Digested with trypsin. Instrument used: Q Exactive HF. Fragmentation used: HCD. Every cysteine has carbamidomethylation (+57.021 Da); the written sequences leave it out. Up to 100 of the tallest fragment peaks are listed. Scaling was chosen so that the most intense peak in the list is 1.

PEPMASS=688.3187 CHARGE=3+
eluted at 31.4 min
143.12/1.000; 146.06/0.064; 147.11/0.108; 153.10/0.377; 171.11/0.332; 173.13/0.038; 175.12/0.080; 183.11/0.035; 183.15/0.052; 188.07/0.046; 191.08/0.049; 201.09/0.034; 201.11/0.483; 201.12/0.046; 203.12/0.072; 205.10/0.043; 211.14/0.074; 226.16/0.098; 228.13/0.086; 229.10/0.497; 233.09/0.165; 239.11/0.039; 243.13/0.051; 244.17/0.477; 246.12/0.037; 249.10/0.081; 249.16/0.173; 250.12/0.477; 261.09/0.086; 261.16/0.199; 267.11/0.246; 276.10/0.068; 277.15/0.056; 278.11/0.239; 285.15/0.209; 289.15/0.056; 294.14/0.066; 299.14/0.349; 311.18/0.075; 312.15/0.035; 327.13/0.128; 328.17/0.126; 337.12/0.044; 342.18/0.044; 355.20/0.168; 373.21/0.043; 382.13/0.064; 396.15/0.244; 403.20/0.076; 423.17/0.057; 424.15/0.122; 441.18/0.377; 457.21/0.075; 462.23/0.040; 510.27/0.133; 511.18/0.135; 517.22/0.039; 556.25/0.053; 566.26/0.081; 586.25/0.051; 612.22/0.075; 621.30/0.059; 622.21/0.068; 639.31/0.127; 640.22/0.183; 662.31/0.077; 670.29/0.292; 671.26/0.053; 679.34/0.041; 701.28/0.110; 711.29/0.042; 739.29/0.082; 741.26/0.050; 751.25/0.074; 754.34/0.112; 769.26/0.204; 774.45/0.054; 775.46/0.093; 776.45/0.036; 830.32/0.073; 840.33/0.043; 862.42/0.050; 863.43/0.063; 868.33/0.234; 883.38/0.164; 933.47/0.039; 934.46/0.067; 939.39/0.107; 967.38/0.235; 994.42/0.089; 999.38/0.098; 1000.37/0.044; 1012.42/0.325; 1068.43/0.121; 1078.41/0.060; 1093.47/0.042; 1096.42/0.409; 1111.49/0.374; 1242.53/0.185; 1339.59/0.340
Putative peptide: GLNYYLPMVEEDEHEPK
Reliability: 0.99
Modified residues: none | Elemental formula: C92H135N21O31S | Intensity explained: 46% | Bonds covered: 13 of 16 | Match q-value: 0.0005 | Precursor neutral mass: 2061.934 Da
Assignments:
143.12  a2
147.11  y1
153.10  b2-H2O
171.11  b2
226.16  y2-H2O
244.17  y2
285.15  b3
328.17  PMV internal
342.18  LPM internal
355.20  y3-H2O
373.21  y3
382.13  DEH internal
396.15  EHE internal
441.18  NYY internal
457.21  PMVE internal
510.27  y4
511.18  EDEH internal
556.25  y9 2+
621.30  y5-H2O
639.31  y5
670.29  y11 2+
701.28  PMVEED internal
754.34  y6
883.38  y7
934.46  b8-H2O
994.42  y8-H2O
1012.42  y8
1093.47  y9-H2O
1111.49  y9
1242.53  y10
1339.59  y11